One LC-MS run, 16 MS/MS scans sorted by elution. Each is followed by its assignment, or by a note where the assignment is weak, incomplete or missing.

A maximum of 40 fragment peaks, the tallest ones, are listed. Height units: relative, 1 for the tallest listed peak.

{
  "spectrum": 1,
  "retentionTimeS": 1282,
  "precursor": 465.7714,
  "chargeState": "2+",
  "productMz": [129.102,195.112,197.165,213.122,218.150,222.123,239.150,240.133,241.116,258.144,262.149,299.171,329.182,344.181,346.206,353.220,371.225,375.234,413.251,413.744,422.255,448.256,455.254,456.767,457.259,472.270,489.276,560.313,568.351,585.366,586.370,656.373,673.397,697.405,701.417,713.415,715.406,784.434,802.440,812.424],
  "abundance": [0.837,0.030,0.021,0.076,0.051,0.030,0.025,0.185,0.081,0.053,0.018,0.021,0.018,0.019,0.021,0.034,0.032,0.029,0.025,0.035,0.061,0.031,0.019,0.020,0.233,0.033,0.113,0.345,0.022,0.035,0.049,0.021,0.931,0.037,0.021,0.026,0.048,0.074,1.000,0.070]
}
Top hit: KELANIRS
Reliability: 99%
Labelled peaks:
213.122	b4-NH3 2+
240.133	b2-H2O
241.116	b2-NH3
258.144	b2
262.149	y2
299.171	internal LAN
353.220	b3-H2O
371.225	b3
375.234	y3
413.251	b7 2+
456.767	parent-H2O 2+
457.259	parent-NH3 2+
489.276	y4
560.313	y5
656.373	y6-NH3
673.397	y6
784.434	y7-H2O
802.440	y7

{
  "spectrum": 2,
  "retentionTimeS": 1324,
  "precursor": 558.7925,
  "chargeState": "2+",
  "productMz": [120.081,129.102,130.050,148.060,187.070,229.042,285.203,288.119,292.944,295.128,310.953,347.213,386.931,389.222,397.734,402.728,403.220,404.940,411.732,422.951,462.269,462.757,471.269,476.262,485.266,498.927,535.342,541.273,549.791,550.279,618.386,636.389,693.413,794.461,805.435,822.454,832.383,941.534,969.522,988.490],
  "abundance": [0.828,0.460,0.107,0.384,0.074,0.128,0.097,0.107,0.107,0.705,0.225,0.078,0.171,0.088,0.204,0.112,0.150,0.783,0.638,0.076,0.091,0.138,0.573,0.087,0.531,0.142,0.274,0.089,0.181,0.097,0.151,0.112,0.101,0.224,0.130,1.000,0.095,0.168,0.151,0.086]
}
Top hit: KRHLTGEFE
Reliability: 99%
Protein match: GTP-binding nuclear protein Ran (RAN, P62826)
Protein positions: 28-36
Labelled peaks:
120.081	F immonium
130.050	y1-H2O
148.060	y1
187.070	internal GE
285.203	b2
288.119	internal TGE
295.128	y2
347.213	b6 2+
402.728	b7-H2O 2+
403.220	b7-NH3 2+
411.732	b7 2+
476.262	b8-H2O 2+
485.266	b8 2+
535.342	b4
549.791	parent-H2O 2+
550.279	parent-NH3 2+
618.386	b5-H2O
636.389	b5
693.413	b6
794.461	a7
805.435	b7-NH3
822.454	b7
832.383	y7
941.534	a8
969.522	b8
988.490	y8

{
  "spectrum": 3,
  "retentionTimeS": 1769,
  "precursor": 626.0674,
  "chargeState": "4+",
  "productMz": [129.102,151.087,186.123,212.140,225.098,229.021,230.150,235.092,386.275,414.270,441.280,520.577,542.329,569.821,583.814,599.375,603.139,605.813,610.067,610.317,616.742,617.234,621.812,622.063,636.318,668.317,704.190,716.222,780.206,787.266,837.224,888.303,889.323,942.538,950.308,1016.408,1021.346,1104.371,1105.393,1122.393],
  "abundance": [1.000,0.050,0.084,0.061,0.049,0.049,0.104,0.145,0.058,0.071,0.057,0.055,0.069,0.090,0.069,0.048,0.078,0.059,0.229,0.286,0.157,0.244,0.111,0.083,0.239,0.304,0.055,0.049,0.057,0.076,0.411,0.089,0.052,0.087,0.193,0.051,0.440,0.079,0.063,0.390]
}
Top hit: KTSRALVADSHPESERISM(+15.99)RQS
Reliability: 60%
Labelled peaks:
212.140	b2-H2O
230.150	b2
520.577	y13 3+
583.814	b11 2+
610.067	parent-CH4SO 4+
610.317	parent-CH4SO 4+ M+1
621.812	parent-NH3 4+
622.063	parent-NH3 4+ M+1
636.318	y11-CH4SO 2+
668.317	y11 2+
942.538	b9

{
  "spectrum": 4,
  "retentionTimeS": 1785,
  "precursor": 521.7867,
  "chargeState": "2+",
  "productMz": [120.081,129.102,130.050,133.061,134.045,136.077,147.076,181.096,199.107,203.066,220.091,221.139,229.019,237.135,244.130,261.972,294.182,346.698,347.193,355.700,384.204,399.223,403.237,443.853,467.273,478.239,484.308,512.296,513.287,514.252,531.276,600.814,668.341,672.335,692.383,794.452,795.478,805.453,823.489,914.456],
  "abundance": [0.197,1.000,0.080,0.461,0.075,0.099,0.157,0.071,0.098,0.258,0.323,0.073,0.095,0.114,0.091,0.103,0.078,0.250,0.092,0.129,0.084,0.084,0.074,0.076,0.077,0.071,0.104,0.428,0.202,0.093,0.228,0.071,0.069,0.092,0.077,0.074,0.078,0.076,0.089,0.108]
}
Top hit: KFVHPTLSN
Reliability: 99%
Protein match: Receptor expression-enhancing protein 2 (REEP2, Q9BRK0)
Protein positions: 90-98
Labelled peaks:
120.081	F immonium
133.061	y1
181.096	internal PT-H2O
199.107	internal PT
203.066	y2-NH3
220.091	y2
237.135	internal VH
346.698	b6-H2O 2+
347.193	b6-NH3 2+
355.700	b6 2+
384.204	y7 2+
399.223	internal PTLS
403.237	b7-H2O 2+
512.296	b4
514.252	y5-NH3
531.276	y5
668.341	y6
692.383	b6-H2O
823.489	b7
914.456	y8

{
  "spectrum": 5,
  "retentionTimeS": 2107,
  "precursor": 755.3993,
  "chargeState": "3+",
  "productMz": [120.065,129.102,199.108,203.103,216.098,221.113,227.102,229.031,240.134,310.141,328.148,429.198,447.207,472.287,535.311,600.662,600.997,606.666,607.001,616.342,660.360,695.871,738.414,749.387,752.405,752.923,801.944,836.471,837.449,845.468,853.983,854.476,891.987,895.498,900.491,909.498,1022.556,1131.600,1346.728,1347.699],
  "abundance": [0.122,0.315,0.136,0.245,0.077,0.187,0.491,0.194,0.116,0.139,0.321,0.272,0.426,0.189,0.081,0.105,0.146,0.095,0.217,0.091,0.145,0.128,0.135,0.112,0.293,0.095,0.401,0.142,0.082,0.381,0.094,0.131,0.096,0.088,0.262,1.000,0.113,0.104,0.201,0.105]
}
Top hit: KQSKPGEDLKHAALVSQPETT
Reliability: 90%
Protein match: Microtubule-associated protein 2 (MAP2, P11137)
Protein positions: 184-204
Labelled peaks:
120.065	y1
199.108	internal PE-CO
203.103	y2-H2O
216.098	internal QS
221.113	y2
227.102	internal PE
240.134	b2-NH3
310.141	internal PET-H2O
328.148	internal PET
429.198	y4-H2O
447.207	y4
472.287	b4
660.360	b12 2+
695.871	b13 2+
749.387	parent-H2O 3+
752.405	b14 2+
801.944	b15 2+
836.471	b16-H2O 2+
845.468	b16 2+
900.491	b17-H2O 2+
909.498	b17 2+
1022.556	b19 2+

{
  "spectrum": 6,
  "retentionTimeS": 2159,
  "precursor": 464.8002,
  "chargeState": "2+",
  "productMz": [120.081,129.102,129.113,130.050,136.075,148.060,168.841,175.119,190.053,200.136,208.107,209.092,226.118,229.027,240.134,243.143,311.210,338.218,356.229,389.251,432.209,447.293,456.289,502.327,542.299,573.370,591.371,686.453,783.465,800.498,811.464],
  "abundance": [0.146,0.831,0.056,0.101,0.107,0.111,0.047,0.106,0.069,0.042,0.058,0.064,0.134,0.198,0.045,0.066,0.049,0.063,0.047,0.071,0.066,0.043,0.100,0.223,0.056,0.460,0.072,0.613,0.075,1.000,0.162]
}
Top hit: KNLAITLR
Reliability: 99%
Labelled peaks:
129.113	R immonium
175.119	y1
226.118	b2-NH3
243.143	b2
338.218	b3-H2O
356.229	b3
389.251	y3
456.289	parent-NH3 2+
502.327	y4
573.370	y5
686.453	y6
783.465	y7-NH3
800.498	y7

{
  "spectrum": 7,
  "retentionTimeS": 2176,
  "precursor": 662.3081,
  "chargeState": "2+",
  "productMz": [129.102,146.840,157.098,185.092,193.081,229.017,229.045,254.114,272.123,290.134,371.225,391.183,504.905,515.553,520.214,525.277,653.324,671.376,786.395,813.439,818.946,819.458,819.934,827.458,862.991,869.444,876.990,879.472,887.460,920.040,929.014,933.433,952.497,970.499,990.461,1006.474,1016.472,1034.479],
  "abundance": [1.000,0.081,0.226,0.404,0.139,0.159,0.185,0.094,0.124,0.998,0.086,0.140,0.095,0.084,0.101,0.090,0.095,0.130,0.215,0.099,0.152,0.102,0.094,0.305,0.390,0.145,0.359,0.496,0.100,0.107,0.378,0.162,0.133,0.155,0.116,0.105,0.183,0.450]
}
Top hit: KLEATQDM(+15.99)TPSS
Reliability: 99%
Protein match: Microtubule-associated protein 2 (MAP2, P11137)
Protein positions: 1071-1082
Labelled peaks:
193.081	y2
272.123	y3-H2O
290.134	y3
371.225	b3
391.183	y4
671.376	b6
786.395	b7
933.433	b8
1016.472	b9-H2O
1034.479	b9

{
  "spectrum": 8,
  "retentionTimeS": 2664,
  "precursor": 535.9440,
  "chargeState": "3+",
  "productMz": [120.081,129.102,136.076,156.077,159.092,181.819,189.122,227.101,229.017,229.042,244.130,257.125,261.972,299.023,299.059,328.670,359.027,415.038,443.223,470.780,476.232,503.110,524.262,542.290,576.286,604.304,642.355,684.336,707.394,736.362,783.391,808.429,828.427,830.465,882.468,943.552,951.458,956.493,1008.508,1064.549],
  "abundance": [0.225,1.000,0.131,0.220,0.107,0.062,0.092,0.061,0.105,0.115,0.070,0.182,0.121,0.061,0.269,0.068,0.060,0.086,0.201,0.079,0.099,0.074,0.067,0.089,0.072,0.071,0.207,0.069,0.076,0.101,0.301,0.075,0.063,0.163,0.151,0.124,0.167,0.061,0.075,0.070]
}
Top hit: KAHQLEEDIVSVTH
Reliability: 90%
Protein match: Tax1-binding protein 1 (TAX1BP1, Q86VP1)
Protein positions: 230-243
Labelled peaks:
156.077	y1
257.125	y2
443.223	y4
476.232	b8 2+
524.262	b9-NH3 2+
542.290	y5
707.394	b6
951.458	b8
1064.549	b9

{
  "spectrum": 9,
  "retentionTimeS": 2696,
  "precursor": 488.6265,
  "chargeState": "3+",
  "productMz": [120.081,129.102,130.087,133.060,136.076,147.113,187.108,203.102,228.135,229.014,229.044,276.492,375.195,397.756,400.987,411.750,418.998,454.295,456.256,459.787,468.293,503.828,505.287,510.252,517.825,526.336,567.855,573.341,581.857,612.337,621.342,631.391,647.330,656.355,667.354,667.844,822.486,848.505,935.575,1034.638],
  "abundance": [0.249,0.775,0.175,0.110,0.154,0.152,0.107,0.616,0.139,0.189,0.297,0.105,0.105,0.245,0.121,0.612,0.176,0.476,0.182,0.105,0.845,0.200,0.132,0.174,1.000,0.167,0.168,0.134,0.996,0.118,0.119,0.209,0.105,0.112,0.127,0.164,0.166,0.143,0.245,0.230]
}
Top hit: KTSRVHLIVQVSP
Reliability: 90%
Protein match: Neurotrimin (NTM, Q9P121)
Protein positions: 124-136
Labelled peaks:
187.108	internal VS
203.102	y2
228.135	b4-H2O 2+
411.750	b7 2+
456.256	b4-NH3
459.787	b8-NH3 2+
468.293	b8 2+
517.825	b9 2+
573.341	b10-NH3 2+
581.857	b10 2+
631.391	b11 2+
822.486	b7
935.575	b8
1034.638	b9

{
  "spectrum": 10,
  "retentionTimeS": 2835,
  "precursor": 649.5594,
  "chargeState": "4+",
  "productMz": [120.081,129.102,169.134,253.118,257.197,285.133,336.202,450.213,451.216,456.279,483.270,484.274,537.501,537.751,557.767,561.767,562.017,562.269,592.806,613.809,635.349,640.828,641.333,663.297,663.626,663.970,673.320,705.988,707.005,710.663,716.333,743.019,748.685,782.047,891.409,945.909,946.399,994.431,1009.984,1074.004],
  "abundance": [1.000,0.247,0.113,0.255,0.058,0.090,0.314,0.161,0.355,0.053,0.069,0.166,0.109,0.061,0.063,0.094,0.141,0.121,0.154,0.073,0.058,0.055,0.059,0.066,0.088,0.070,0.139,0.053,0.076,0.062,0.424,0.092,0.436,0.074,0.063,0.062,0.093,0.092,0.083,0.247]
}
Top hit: KKHEDESEAWLHRQNEEPVFS
Reliability: 90%
Protein match: A-type potassium channel modulatory protein DPP6 (DPP6, P42658)
Protein positions: 420-440
Labelled peaks:
120.081	F immonium
129.102	b2 2+
253.118	y2
257.197	b2
673.320	b16 3+
716.333	b17 3+
748.685	b18 3+
1074.004	b17 2+

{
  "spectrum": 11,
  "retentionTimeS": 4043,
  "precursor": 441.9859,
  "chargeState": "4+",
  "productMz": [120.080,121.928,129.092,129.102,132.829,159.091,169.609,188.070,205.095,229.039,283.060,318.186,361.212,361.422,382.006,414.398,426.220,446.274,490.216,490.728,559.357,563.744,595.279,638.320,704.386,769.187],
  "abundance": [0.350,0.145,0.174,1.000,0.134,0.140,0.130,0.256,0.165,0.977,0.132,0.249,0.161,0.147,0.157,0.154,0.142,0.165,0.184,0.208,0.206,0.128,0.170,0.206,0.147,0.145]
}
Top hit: KRFASGGC(+57.02)DNLIKLW
Reliability: 90%
Protein match: Protein SEC13 homolog (SEC13, P55735)
Protein positions: 180-194
Labelled peaks:
120.080	F immonium
159.091	W immonium
205.095	y1
318.186	y2
446.274	y3
490.216	b9 2+
559.357	y4
595.279	b11-NH3 2+
704.386	b7

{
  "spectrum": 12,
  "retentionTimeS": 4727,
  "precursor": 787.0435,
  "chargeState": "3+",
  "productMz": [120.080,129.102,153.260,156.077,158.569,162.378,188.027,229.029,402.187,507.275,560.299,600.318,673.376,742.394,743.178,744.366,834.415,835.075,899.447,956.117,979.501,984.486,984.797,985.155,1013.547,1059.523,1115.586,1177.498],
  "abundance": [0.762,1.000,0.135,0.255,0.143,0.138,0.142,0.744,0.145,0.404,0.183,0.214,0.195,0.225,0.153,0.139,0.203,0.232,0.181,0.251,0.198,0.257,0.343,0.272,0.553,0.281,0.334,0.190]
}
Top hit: KGEWVDESQTGEPGWLGGELKG
Reliability: 60%
Labelled peaks:
507.275	y10 2+
560.299	y6
600.318	b5
673.376	y7
899.447	y9-NH3
1013.547	y10

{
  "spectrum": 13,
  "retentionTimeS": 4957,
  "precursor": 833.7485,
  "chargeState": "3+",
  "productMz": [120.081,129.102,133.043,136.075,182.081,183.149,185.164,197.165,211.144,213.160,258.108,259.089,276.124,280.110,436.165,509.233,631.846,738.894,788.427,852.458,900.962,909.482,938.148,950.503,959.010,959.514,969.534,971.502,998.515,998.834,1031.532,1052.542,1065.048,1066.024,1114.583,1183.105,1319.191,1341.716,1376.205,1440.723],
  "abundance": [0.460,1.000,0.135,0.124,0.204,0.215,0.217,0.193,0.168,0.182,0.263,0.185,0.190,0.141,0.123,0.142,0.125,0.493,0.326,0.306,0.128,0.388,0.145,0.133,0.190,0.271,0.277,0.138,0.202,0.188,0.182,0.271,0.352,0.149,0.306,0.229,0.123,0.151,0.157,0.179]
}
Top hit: KPVNTFVHEPLVDVQNVC(+57.02)FQE
Reliability: 90%
Protein match: Ribonuclease pancreatic (RNASE1, P07998)
Protein positions: 69-89
Labelled peaks:
120.081	F immonium
133.043	C(cam) immonium
258.108	y2-H2O
259.089	y2-NH3
436.165	internal C(+57.02)FQ
631.846	b11 2+
738.894	b13 2+
788.427	b14 2+
852.458	b15 2+
900.962	b16-NH3 2+
909.482	b16 2+
950.503	b17-NH3 2+
959.010	b17 2+
959.514	b17 2+ M+1
1052.542	b9

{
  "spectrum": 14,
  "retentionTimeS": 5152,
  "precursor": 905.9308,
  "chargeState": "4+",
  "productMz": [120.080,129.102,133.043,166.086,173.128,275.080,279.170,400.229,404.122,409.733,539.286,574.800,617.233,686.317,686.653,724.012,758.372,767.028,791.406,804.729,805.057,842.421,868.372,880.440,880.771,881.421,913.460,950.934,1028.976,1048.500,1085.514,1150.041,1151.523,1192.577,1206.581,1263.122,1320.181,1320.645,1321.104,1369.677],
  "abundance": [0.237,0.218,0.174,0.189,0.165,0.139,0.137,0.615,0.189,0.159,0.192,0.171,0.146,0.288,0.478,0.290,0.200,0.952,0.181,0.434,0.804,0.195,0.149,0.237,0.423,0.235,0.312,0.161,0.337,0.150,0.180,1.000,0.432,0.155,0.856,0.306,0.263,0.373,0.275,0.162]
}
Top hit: KRDPHLAC(+57.02)VAYERGQC(+57.02)DLELINVC(+57.02)NENSLF
Reliability: 90%
Protein match: Clathrin heavy chain 1 (CLTC, Q00610)
Protein positions: 911-940
Labelled peaks:
120.080	F immonium
133.043	C(cam) immonium
166.086	y1
275.080	internal C(+57.02)N
279.170	y2
400.229	b3
404.122	internal QC(+57.02)D
409.733	b7 2+
539.286	b9 2+
574.800	b10 2+
686.317	b17 3+
686.653	b17 3+ M+1
724.012	b18 3+
767.028	b19 3+
804.729	b20 3+
805.057	b20 3+ M+1
842.421	b21 3+
880.440	b22 3+
880.771	b22 3+ M+1
913.460	b23 3+
1028.976	b17 2+
1085.514	b18 2+
1150.041	b19 2+
1206.581	b20 2+
1263.122	b21 2+
1369.677	b23 2+

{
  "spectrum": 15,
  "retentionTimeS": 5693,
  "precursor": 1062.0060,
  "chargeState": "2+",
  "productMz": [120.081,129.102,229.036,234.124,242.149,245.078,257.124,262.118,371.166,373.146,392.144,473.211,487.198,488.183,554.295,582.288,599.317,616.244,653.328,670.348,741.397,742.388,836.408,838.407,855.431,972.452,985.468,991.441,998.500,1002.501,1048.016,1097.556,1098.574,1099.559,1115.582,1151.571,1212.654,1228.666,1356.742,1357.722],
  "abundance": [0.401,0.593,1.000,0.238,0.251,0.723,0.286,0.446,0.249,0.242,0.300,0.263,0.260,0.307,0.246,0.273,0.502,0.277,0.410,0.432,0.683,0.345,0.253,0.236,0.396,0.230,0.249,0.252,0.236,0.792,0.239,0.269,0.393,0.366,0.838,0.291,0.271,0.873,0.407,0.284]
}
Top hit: KNENLAANFLLQQNFDED
Reliability: 90%
Protein match: UV excision repair protein RAD23 homolog B (RAD23B, P54727)
Protein positions: 392-409
Labelled peaks:
120.081	F immonium
234.124	internal NF-CO
242.149	internal LQ
245.078	y2-H2O
257.124	internal QQ
262.118	internal NF
371.166	internal QQN
392.144	internal FDE
582.288	b5-NH3
599.317	b5
653.328	b6-NH3
670.348	b6
741.397	b7
838.407	b8-NH3
855.431	b8
985.468	b9-NH3
1002.501	b9
1097.556	b10-H2O
1098.574	b10-NH3
1115.582	b10
1228.666	b11
1356.742	b12

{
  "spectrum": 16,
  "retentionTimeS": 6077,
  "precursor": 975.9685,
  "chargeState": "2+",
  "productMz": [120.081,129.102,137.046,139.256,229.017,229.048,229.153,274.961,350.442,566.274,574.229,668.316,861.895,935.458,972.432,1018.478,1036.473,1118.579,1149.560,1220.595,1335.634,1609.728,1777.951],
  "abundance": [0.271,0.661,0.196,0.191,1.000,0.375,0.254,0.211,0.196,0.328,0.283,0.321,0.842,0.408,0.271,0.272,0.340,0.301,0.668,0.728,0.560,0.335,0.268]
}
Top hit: KFLDGNEMTLADC(+57.02)NLLP
Reliability: 90%
Protein match: Chloride intracellular channel protein 4 (CLIC4, Q9Y696)
Protein positions: 177-193
Labelled peaks:
120.081	F immonium
229.153	y2
566.274	b10-H2O 2+
668.316	b12 2+
861.895	b15 2+
1018.478	b9-H2O
1036.473	b9
1149.560	b10
1220.595	b11
1335.634	b12

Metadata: Sample: Homo sapiens. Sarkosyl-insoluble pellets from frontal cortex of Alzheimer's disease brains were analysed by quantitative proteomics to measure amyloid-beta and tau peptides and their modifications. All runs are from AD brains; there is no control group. Sample conditions: material: frontal cortex; clinical group: Alzheimer's disease. enzyme=Lys-N. Which instrument and fragmentation? Orbitrap Eclipse and HCD.